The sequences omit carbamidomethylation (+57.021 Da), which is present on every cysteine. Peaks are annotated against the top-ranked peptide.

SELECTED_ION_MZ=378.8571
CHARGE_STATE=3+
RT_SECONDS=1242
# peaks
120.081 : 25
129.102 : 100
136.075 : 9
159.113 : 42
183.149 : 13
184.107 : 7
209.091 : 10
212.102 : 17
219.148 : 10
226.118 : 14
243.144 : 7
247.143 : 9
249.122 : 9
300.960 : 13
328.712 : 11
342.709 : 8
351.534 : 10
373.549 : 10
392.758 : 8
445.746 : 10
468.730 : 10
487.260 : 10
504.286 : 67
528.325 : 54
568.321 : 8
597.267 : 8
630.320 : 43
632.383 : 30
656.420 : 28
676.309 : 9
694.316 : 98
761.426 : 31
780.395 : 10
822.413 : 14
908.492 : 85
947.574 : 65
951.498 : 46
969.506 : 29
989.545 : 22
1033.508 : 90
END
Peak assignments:
597.267 y5
694.316 y6 +P
822.413 y7 +K
468.730 y8²⁺ +N
1033.508 y9 +P
969.506 b9
630.320 y6-CH4SO
676.309 y6-H2O
951.498 b9-H2O
First choice: TPNKPSRTSM[Oxidation] (secure, 99%)
PTMs: oxidation on M10 | Chemical formula: C45H79N15O17S | Share of listed intensity explained: 32% | Bond coverage: 6 of 9 | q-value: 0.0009 | Observed mass: 1133.549 Da
Likely interfering peptide: KVFEKSRNK (3+, m/z 379.22): y4 504.286, y5 632.383, y6 761.426, y7 908.492, b8 989.545

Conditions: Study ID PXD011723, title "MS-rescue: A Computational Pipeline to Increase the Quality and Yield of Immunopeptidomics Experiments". Taxon: Homo sapiens. Sample conditions: strain: Jurkat; material: cells; health: T-cell acute lymphoblastic leukemia; treatment: lysis with sodium deoxycholate; dose: 0.25% (w/v); extract: HLA class I immunoprecipitation (W6/32); fraction: pooled even fractions. The workflow contained no protease digestion step. Mass spectrometer used: Orbitrap Fusion Lumos.